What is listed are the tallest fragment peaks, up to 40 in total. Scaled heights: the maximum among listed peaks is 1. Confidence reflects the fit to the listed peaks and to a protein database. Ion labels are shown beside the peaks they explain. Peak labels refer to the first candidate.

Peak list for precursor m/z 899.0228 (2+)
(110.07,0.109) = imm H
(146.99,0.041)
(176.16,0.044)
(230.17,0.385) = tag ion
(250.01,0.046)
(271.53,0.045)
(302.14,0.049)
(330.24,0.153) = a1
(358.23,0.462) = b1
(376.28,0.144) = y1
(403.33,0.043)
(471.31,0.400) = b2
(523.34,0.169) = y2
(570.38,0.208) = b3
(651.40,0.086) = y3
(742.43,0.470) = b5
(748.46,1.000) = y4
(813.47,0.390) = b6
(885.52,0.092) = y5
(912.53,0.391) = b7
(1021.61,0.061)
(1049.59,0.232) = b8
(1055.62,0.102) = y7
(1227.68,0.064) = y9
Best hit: [+229.1629]-QLVGDAVHPQFK[+229.1629]
Posterior probability: 99%
Modified residues: a TMT 6/10/11-plex tag on the N-terminus and a TMT 6/10/11-plex tag on K12
Monoisotopic mass: 1796.0350 Da
Mass error: -2.2 ppm
Matched intensity: 94%
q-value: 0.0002
Species: Homo sapiens
Observed mass: 1796.031 Da
Cleavage: one end was not made by the enzyme

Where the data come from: Sample: Homo sapiens. The sample: material: lysate mix of HEK293, K-562, HepG2 cells and placenta; method: kinobeads pull-down, TMT labelled. Proteins were cut into peptides with trypsin.